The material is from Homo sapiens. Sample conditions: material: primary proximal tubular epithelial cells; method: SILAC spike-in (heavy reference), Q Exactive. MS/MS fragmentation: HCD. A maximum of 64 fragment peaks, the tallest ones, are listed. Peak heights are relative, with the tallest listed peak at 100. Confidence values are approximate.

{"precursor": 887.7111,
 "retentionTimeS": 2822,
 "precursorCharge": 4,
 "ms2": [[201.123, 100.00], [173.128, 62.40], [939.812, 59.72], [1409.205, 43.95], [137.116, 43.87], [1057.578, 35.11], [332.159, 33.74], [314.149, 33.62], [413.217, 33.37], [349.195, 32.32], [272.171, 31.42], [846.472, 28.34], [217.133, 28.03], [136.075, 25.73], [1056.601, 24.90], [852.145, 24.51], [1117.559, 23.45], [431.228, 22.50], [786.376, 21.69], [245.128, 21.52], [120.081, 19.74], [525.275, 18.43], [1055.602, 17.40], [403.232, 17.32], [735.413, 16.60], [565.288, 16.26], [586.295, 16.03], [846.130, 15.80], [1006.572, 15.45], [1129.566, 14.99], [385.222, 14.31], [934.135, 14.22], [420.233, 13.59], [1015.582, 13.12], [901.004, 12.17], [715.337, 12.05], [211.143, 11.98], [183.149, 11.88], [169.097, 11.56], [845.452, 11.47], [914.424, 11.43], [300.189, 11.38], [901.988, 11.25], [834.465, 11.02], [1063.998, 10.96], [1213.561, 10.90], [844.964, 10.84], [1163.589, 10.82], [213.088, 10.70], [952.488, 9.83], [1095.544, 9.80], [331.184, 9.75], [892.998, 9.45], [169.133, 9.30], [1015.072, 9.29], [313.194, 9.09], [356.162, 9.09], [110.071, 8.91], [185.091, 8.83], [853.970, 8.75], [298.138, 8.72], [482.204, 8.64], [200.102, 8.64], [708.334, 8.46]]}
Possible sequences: {"TVVPFSVPGTSQLGQQLSEHLKDALQAEGQEPR isolated at M+1": "good, 90%"}
Elemental formula: C154H248N44O52
Bond coverage: 10 of 32
Organism: Homo sapiens
Observed mass: 3546.815 Da (M+1 peak)
Residues the ladder does not order: T1-V2, P4-V7, P8-L13, G14-K22, D23-L25, G29-E31, P32-R33
Peak labels: 110.07 is imm(H), 120.08 is imm(F), 173.13 is a2+, 201.12 is b2+, 272.17 is y2+, 300.19 is b3+, 314.15 is internal-PFS-H2O, 332.16 is internal-PFS, 431.23 is internal-VPFS, 586.30 is y5+, 715.34 is y6+, 786.38 is y7+, 914.42 is y8+, 939.81 is y26+++, 952.49 is y17-NH3++, 1117.56 is y20++, 1213.56 is y11+, 1409.21 is y26++